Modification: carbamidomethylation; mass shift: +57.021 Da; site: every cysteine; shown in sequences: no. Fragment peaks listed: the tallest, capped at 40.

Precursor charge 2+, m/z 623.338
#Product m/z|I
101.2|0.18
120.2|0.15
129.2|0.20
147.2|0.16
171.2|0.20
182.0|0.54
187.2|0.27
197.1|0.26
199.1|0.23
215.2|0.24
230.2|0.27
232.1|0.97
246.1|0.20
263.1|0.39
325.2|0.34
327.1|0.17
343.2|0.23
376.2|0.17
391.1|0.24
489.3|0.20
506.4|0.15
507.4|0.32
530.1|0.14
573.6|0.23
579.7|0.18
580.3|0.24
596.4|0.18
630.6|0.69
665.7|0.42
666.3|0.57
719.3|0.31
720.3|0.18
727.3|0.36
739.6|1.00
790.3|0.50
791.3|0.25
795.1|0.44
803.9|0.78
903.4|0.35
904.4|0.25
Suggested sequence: ITQLATELNDK
Confidence: confident, 99%
Modifications: none; Molecular formula: C53H92N14O20; Theoretical neutral mass: 1244.6612 Da; Order not fixed by the main ion series: I1-T2, T6-E7, N9-D10
Marked peaks:
147.2,y1
187.2,a2
197.1,b2-H2O
215.2,b2
325.2,b3-H2O
343.2,b3
376.2,y3
489.3,y4
719.3,y6
720.3,y6 isotope
790.3,y7
791.3,y7 isotope
903.4,y8
904.4,y8 isotope

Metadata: Sample organism: Salmonella phage SPN3US. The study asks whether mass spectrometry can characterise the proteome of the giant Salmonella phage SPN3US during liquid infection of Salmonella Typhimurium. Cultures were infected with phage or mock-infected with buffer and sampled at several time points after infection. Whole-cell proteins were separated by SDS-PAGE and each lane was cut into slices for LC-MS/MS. Sample conditions: material: cells; medium: M9CA medium with glucose. The enzyme used for digestion was trypsin. MS/MS acquired on Orbitrap Fusion Lumos. Fragment masses are of low resolution, good to about 0.5 m/z.